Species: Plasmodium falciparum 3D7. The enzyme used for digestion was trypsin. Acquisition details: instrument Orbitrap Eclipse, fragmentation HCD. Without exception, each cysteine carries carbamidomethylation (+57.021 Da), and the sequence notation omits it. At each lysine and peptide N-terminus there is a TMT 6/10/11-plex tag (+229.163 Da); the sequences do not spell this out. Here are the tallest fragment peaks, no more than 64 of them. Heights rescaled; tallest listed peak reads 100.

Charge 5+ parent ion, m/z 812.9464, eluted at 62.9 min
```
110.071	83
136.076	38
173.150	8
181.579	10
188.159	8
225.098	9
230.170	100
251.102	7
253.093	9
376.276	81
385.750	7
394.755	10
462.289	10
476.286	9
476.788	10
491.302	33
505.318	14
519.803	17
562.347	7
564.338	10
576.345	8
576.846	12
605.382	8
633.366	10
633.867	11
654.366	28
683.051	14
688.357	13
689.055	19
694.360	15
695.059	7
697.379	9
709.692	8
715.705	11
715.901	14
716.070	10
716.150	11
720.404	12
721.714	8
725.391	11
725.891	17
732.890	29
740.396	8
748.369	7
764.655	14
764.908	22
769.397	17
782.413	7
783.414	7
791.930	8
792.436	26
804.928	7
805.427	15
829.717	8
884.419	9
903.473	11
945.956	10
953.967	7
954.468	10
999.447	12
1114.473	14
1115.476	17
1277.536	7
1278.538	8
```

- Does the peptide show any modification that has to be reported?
  Yes, record phosphorylation on S8 and oxidation on M15.

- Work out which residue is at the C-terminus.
  Lysine, K.

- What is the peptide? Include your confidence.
  KNSYSLNS[Phospho]DNNNDHM[Oxidation]QDDHYDDDDYDK
Conf.: high

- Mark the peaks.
    376.276 y1
  491.302 y2
  654.366 y3
  769.397 y4
  884.419 y5
  999.447 y6
  1114.473 y7
  1277.536 y8
  394.755 b3(2+)
  476.286 b4(2+)
  519.803 b5(2+)
  576.345 b6(2+)
  633.366 b7(2+)
  385.750 b3-H2O(2+)
  725.391 b9-H3PO4(2+)
  782.413 b10-H3PO4(2+)
  953.967 b13-H3PO4(2+)
  225.098 internal-DH-CO
  251.102 internal-SY
  253.093 internal-DH
  110.071 imm H
  136.076 imm Y
  230.170 intact tag
  476.788 b4(2+) iso1
  633.867 b7(2+) iso1
  725.891 b9-H3PO4(2+) iso1
  954.468 b13-H3PO4(2+) iso1
  1115.476 y7 iso1
  1278.538 y8 iso1

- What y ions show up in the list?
  y1, y2, y3, y4, y5, y6, y7 and y8.

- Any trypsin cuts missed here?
  1: after K1.